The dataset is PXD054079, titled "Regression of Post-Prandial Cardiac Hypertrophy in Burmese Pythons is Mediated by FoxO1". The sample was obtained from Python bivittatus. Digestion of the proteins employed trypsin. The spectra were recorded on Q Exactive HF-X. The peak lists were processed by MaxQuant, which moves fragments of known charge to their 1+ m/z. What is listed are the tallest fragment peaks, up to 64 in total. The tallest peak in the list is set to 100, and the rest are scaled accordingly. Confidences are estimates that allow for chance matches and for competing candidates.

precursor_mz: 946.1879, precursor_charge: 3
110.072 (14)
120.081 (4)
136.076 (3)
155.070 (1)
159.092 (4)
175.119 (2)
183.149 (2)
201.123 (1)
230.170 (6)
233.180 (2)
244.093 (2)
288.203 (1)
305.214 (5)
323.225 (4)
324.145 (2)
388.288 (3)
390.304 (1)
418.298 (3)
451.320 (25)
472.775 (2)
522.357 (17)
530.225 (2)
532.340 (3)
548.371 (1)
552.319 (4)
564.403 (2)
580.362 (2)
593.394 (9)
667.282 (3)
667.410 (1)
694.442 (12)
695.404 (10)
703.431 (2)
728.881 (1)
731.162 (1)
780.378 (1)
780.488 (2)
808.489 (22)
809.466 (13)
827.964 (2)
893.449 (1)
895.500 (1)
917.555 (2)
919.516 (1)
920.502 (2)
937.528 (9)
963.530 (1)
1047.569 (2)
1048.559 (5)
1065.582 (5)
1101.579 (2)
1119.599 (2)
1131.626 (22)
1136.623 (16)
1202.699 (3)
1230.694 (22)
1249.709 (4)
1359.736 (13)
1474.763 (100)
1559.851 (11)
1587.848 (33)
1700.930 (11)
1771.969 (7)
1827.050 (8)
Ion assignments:
y(1)	451.32
y(2)	522.36
y(3)	593.39
y(4)	694.44
y(5)	809.47
y(6)	937.53
y(7)	1065.58
y(8)	1136.62
y(9)	1249.71
b(1)	418.30
b(2)	532.34
b(3)	695.40
b(4)	808.49
b(6)	1131.63
b(7)	1230.69
b(8)	1359.74
b(9)	1474.76
b(10)	1587.85
b(11)	1700.93
b(12)	1771.97
y(6)-H2O	919.52
y(6)-NH3	920.50
y(7)-H2O	1047.57
y(7)-NH3	1048.56
y(8)-NH3	1119.60
b(9)-H2O^2+	728.88
a(1)	390.30
a(3)	667.41
a(4)	780.49
a(7)	1202.70
a(10)	1559.85
internal QD	244.09
internal HW	324.15
internal WVED	530.23
imm. H	110.07
imm. Y	136.08
imm. W	159.09
whole tag	305.21
Matches:
1. [TMTpro]-LNYIHWVEDLIAQQDTAAK[TMTpro], 99%
Modified residues: a TMTpro tag on the N-terminus and a TMTpro tag on K19; Theoretical neutral mass: 2835.5416 Da; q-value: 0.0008; Protein's organism: Python bivittatus; Order taken from the database: H5-W6